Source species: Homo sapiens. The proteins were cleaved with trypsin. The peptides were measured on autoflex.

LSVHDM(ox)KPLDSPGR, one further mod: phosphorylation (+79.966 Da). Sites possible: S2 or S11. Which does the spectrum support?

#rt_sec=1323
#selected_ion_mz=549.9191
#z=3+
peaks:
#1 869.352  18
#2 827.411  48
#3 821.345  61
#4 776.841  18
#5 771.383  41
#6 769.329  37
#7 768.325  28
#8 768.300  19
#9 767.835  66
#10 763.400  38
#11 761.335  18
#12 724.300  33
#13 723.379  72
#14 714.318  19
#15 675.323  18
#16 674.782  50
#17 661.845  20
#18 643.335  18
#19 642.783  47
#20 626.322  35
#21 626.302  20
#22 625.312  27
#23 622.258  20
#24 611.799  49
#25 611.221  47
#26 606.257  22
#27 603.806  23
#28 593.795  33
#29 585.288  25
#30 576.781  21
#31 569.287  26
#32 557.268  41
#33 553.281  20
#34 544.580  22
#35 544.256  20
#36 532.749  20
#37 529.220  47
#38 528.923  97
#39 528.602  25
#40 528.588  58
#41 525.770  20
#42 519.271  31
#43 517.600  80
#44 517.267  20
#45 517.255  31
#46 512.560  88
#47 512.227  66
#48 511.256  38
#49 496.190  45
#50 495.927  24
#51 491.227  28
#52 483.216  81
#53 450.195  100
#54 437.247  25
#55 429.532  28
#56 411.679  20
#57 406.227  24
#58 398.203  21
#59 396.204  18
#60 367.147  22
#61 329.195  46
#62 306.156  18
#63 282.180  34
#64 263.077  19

Ion evidence (y11^2 at 674.782, y7 at 821.345 and b7 at 827.411) fits S11, not S2. S11 is the modified position, so the peptide reads LSVHDM(ox)KPLDS(ph)PGR.

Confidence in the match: high, 99%
Ion assignments: y3 +PGR at 329.195, y4 +S(ph) at 496.190, y5 +D at 611.221, y6 +L at 724.300, y7 +P at 821.345, y10^2 +DM(ox)K at 606.257, y11^2 +H at 674.782, y11^3 at 450.195, y12^3 +V at 483.216, y13^2 +S at 767.835, y13^3 at 512.227, b4 at 437.247, b7 +DM(ox)K at 827.411, b9^2 +PL at 519.271, b10^2 +D at 576.781, y6-H3PO4 at 626.322, y7-H3PO4 at 723.379, y10-H3PO4^2 at 557.268, y11-CH4SO^2 at 642.783, y12-H3PO4^2 at 675.323, b3-H2O at 282.180, precursor-H3PO4^3 at 517.267, precursor-CH4SO^3 at 528.588, precursor-NH3^3 at 544.256, y13^3 M+1 at 512.560, precursor-CH4SO^3 M+1 at 528.923